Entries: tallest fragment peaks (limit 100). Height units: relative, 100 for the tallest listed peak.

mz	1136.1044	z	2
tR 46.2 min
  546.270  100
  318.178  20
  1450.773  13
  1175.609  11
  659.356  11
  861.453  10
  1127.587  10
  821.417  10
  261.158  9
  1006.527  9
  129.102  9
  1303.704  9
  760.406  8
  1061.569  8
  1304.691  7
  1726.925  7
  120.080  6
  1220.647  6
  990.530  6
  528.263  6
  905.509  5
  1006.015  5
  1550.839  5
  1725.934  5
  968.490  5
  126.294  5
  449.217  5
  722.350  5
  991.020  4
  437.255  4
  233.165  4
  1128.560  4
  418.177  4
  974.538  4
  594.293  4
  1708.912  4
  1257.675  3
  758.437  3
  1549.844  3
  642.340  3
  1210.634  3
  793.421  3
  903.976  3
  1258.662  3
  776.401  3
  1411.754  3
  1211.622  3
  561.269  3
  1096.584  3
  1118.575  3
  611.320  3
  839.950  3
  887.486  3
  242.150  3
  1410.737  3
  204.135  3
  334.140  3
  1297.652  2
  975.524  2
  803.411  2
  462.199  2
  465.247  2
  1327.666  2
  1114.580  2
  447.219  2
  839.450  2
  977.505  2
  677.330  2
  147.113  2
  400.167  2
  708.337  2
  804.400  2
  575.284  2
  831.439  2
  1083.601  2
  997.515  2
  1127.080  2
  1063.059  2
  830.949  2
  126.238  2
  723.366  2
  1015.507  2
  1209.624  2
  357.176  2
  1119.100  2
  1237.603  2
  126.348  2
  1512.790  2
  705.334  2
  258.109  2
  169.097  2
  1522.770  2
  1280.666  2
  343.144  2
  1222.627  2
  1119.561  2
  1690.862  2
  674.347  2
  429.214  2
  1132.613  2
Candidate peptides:
1. FLGFEQVFKNSLTTLPMGGGK, 90%
Mods: none
Formula: C105H163N25O29S
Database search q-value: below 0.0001
Taxon: Akkermansia muciniphila
Observed mass: 2270.194 Da
Annotation: 120.080: imm F, 129.102: y1-H2O, 147.113: y1, 204.135: y2, 233.165: a2, 258.109: int(EQ), 261.158: b2, 318.178: b3, 334.140: int(GFE), 343.144: int(PMGG), 357.176: int(EQV), 400.167: int(PMGGG), 437.255: a4, 449.217: y5, 462.199: int(GFEQ), 465.247: b4, 546.270: y6, 594.293: b5, 659.356: y7, 705.334: b6-NH3, 722.350: b6, 760.406: y8, 793.421: a7, 803.411: b7-H2O, 804.400: b7-NH3, 821.417: b7, 830.949: y16-NH3^2, 839.450: y16^2, 839.950: y16^2 isotope, 861.453: y9, 903.976: y17^2, 968.490: b8, 974.538: y10, 977.505: b17^2, 997.515: b18-NH3^2, 1006.015: b18^2, 1061.569: y11, 1063.059: b20^2, 1096.584: b9, 1127.080: parent-H2O^2, 1127.587: parent-NH3^2, 1175.609: y12, 1210.634: b10, 1297.652: b11, 1303.704: y13, 1410.737: b12, 1450.773: y14, 1549.844: y15, 1550.839: y15 isotope, 1708.912: b15-NH3, 1725.934: b15, 1726.925: b15 isotope

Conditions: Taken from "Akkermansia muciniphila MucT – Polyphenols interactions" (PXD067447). The sample was taken from Akkermansia muciniphila ATCC BAA-835. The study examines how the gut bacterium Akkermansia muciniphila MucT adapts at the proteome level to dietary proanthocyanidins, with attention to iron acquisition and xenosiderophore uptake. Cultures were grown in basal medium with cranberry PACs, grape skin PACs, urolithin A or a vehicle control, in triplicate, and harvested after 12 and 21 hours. Recorded for this sample: strain: MucT (ATCC BAA-835); material: cells; medium: basal medium; treatment: vehicle control; time: 12 h. Proteins were digested with trypsin. Fragmentation was carried out by HCD, with Orbitrap Exploris 480 as the instrument.